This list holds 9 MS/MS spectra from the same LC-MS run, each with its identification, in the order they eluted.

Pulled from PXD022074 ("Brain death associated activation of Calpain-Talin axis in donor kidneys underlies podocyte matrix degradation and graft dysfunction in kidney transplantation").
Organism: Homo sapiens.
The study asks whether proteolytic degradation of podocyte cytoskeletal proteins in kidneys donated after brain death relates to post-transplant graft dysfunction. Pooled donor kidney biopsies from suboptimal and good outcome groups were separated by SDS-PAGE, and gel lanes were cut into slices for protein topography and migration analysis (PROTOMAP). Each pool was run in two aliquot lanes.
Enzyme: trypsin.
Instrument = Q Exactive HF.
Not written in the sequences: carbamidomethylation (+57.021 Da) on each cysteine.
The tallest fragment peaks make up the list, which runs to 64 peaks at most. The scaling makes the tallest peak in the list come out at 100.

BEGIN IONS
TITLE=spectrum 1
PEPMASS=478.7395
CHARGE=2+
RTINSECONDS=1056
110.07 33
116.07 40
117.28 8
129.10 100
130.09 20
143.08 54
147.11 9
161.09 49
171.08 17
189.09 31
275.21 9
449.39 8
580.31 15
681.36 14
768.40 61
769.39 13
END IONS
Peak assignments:
mz,ion
147.11,y1
275.21,y2
580.31,y5
681.36,y6
768.40,y7
189.09,b2
129.10,y1-18
130.09,y1-17
171.08,b2-18
161.09,a2
Top candidate: STSTSSMKK - very high
Matched intensity: 68%
Bonds covered: 5 of 8
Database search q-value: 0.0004
Protein's organism: Homo sapiens
Precursor neutral mass: 955.464 Da

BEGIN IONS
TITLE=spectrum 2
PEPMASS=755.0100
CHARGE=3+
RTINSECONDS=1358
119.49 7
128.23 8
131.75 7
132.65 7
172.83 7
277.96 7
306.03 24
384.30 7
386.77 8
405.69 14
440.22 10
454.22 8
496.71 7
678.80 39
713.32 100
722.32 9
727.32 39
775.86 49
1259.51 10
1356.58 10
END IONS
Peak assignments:
mz,ion
722.32,y6
1356.58,y12
678.80,y12^2
727.32,y13^2
775.86,y14^2
440.22,b4
713.32,b7
405.69,b8^2
454.22,b9^2
Top candidate: RAPDGTDPPPPHTSDTQACSR - high
Matched intensity: 74%
Bonds covered: 5 of 20
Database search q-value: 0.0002
Protein's organism: Homo sapiens
Precursor neutral mass: 2262.008 Da

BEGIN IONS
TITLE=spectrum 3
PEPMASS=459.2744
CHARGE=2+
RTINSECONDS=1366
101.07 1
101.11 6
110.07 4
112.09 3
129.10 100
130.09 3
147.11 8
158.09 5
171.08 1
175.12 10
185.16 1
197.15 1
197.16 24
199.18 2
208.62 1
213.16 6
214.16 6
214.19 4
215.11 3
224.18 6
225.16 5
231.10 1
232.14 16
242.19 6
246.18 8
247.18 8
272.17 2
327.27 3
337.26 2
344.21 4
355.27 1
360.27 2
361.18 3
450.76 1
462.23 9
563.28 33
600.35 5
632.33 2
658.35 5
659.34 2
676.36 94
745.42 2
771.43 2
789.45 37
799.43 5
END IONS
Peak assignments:
mz,ion
175.12,y1
232.14,y2
361.18,y3
462.23,y4
563.28,y5
676.36,y6
789.45,y7
242.19,b2
355.27,b3
158.09,y1-17
215.11,y2-17
658.35,y6-18
659.34,y6-17
771.43,y7-18
224.18,b2-18
225.16,b2-17
337.26,b3-18
101.11,a1
214.19,a2
327.27,a3
450.76,precursor-17^2
231.10,int(TE)
112.09,immonium R-17
Top candidate: KILTTEGR - very high
Matched intensity: 57%
Bonds covered: 7 of 7
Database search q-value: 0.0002
Protein's organism: Homo sapiens
Precursor neutral mass: 916.534 Da

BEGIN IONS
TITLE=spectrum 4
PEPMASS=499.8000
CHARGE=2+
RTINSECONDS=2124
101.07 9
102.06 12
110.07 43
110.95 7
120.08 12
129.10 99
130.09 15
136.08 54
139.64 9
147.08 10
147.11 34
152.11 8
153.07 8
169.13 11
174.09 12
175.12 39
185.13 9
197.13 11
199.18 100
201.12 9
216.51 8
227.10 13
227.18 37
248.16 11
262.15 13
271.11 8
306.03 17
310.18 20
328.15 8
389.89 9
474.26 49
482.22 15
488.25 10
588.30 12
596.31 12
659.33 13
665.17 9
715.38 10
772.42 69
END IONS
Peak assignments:
mz,ion
147.11,y1
248.16,y2
474.26,y4
588.30,y5
772.42,y7
227.18,b2
129.10,y1-18
130.09,y1-17
199.18,a2
328.15,int(PET)
102.06,immonium E
Top candidate: IIIANPETK - very high
Matched intensity: 52%
Bonds covered: 5 of 8
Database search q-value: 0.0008
Protein's organism: Homo sapiens
Precursor neutral mass: 997.585 Da

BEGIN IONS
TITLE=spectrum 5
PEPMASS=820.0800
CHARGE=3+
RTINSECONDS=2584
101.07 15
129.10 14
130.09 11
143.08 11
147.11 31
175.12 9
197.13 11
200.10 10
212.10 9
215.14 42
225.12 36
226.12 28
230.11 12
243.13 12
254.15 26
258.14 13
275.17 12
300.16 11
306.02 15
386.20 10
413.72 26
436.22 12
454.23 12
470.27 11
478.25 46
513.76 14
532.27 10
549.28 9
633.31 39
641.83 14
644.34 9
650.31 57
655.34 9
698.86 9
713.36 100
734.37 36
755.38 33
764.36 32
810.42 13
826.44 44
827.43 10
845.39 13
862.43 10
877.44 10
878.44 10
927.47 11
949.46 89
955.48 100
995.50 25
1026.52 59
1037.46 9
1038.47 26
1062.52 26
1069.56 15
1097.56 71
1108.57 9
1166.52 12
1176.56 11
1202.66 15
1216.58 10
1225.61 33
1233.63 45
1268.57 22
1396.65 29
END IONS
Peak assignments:
mz,ion
147.11,y1
275.17,y2
532.27,y4
633.31,y5
734.37,y6
862.43,y7
949.46,y8
470.27,b4
713.36,b6
826.44,b7
413.72,b7^2
955.48,b8
478.25,b8^2
1026.52,b9
513.76,b9^2
1097.56,b10
549.28,b10^2
1225.61,b11
641.83,b12^2
755.38,b14^2
129.10,y1-18
130.09,y1-17
258.14,y2-17
386.20,y3-18
845.39,y7-17
1216.58,y11-17
1069.56,a10
143.08,int(AA)
200.10,int(AQ)
212.10,int(QT-18)
230.11,int(QT)
101.07,immonium Q
Top candidate: RALENELEAAQGNLSQTTQEQK - very high
Matched intensity: 60%
Bonds covered: 15 of 21
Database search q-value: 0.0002
Protein's organism: Homo sapiens
Precursor neutral mass: 2457.218 Da
Probably mixed in: ELGATECINPQDYK, charge 2, m/z 819.38; its peaks: b2 243.13, b3 300.16, y5 650.31, y6 764.36, y7 877.44, y9 1166.52

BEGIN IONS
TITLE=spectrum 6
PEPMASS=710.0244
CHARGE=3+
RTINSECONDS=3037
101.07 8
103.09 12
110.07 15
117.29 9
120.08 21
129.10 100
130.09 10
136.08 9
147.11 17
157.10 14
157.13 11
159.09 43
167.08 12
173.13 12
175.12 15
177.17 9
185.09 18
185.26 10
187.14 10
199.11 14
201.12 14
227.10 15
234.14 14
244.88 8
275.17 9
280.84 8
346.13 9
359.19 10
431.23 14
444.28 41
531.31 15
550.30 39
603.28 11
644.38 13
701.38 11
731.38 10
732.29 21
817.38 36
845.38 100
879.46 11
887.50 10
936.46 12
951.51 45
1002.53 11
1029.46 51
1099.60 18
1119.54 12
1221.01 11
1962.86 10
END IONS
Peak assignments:
mz,ion
147.11,y1
234.14,y2
444.28,y4
531.31,y5
1099.60,y10
550.30,y10^2
732.29,b6
845.38,b7
1029.46,b9
129.10,y1-18
130.09,y1-17
817.38,a7
101.07,immonium Q
Top candidate: EAERDMLPSPEQTLSPLSK - high
Matched intensity: 49%
Bonds covered: 7 of 18
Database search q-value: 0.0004
Protein's organism: Homo sapiens
Precursor neutral mass: 2127.051 Da

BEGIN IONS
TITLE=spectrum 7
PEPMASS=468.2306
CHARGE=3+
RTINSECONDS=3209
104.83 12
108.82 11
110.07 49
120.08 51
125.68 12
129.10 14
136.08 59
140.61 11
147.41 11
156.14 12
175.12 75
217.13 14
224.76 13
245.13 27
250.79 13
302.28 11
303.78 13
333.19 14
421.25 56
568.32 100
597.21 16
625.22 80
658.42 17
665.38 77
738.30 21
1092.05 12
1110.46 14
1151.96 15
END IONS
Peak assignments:
mz,ion
175.12,y1
421.25,y3
568.32,y4
665.38,y5
333.19,y5^2
625.22,b6
738.30,b7
217.13,int(PF-28)
245.13,int(PF)
110.07,immonium H
120.08,immonium F
Top candidate: ADHGDELPFVFR - high
Matched intensity: 68%
Bonds covered: 5 of 11
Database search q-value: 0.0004
Protein's organism: Homo sapiens
Precursor neutral mass: 1401.670 Da

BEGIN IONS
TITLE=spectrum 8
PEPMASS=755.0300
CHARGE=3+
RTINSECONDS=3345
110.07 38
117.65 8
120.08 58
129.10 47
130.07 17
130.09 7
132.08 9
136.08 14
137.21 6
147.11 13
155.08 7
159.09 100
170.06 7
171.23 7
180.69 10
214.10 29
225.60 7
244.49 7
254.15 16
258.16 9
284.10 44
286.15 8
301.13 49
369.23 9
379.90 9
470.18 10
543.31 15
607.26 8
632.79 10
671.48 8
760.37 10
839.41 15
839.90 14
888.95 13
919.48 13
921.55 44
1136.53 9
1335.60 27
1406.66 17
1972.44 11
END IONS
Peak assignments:
mz,ion
147.11,y1
543.31,y5
632.79,y11^2
1335.60,y12
1406.66,y13
760.37,y14^2
839.41,y16^2
888.95,y17^2
301.13,b2
129.10,y1-18
130.09,y1-17
284.10,b2-17
470.18,b3-17
155.08,int(PG)
286.15,int(WV)
136.08,immonium Y
159.09,immonium W
Top candidate: WNWVGTIAADDDYGRPGIEK - high
Matched intensity: 53%
Bonds covered: 9 of 19
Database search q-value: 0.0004
Protein's organism: Homo sapiens
Precursor neutral mass: 2262.068 Da

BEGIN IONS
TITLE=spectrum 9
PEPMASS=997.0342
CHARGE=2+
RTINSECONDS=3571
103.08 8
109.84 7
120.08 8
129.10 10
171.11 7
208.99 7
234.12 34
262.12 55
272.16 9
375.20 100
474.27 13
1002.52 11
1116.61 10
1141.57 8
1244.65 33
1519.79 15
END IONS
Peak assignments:
mz,ion
1116.61,y10
1244.65,y12
1519.79,y14
262.12,b2
375.20,b3
474.27,b4
129.10,y1-18
234.12,a2
171.11,int(AV)
272.16,int(SIA)
120.08,immonium F
Top candidate: NFLVFQGAVESIAMKNPK - high
Matched intensity: 88%
Bonds covered: 5 of 17
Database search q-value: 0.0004
Protein's organism: Homo sapiens
Precursor neutral mass: 1992.054 Da